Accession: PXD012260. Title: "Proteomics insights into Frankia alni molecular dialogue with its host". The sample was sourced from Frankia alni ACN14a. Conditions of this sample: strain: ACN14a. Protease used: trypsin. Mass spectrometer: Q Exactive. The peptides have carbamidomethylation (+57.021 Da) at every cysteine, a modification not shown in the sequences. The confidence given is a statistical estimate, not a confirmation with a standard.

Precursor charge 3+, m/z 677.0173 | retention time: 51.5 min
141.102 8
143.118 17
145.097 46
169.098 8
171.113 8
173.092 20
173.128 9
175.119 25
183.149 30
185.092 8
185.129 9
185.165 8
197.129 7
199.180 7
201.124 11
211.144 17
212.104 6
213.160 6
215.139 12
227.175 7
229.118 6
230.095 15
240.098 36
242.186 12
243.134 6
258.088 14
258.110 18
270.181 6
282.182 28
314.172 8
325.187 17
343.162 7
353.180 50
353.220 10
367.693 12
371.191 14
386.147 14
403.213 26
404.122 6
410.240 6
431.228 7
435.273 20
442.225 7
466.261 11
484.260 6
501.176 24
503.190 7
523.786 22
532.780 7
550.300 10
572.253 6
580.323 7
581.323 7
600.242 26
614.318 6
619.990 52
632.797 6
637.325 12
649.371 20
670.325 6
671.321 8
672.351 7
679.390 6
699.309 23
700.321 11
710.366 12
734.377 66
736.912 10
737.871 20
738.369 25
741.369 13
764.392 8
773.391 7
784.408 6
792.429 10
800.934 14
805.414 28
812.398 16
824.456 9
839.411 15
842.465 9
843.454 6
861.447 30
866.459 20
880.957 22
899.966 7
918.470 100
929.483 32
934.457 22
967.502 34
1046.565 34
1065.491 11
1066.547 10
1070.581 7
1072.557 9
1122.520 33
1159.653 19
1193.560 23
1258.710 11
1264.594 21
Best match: EQLLAPLAAGMEAPPHPMR
P(correct): 0.99
Alternative assignments: none close
Elemental formula: C89H145N25O25S2; Calculated monoisotopic mass: 2028.0285 Da; Precursor mass error: +0.8 ppm; Intensity explained: 31%; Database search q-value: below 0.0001; Species: Frankia alni; Precursor neutral mass: 2028.030 Da; Order taken from the database: E1-Q2, P6-L7, P15-H16, P17-M18
Interpreted peaks: 175.119 [y1] | 240.098 [b2-H2O] | 258.110 [b2] | 282.182 [int(LAP)] | 353.180 [b3-H2O] | 353.220 [int(APLA)] | 367.693 [y6²⁺] | 371.191 [b3] | 403.213 [y3] | 410.240 [int(PLAAG)] | 632.797 [y12²⁺] | 637.325 [y5] | 734.377 [y6] | 737.871 [y14²⁺] | 738.369 [y14²⁺ 13C] | 773.391 [y15²⁺] | 805.414 [y7] | 934.457 [y8] | 1065.491 [y9] | 1122.520 [y10] | 1193.560 [y11] | 1264.594 [y12]